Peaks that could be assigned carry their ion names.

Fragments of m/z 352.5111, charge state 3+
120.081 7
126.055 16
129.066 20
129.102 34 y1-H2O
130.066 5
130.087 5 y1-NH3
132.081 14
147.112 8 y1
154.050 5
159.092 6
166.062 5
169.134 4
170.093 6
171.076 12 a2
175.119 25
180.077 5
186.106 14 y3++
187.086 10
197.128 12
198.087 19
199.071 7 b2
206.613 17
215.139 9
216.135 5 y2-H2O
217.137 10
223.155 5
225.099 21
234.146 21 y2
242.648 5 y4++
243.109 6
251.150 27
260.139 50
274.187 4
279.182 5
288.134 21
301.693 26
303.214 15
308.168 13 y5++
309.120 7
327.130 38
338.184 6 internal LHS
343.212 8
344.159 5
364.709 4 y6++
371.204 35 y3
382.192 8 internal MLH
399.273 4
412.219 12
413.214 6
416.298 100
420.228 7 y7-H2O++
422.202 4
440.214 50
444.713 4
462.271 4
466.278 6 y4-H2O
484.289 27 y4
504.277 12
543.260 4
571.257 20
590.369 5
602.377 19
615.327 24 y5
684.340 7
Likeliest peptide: (pyro)-QSEIMLHSK, probability 0.99
Error: -0.2 ppm | Matched intensity: 26% | Protein's organism: Dicentrarchus labrax | Neutral mass: 1054.511 Da | Order taken from the database: Q1-S2

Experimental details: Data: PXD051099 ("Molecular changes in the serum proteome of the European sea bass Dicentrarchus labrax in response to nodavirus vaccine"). The sample is from Dicentrarchus labrax. Protease: trypsin. Acquisition instrument: Orbitrap Exploris 480.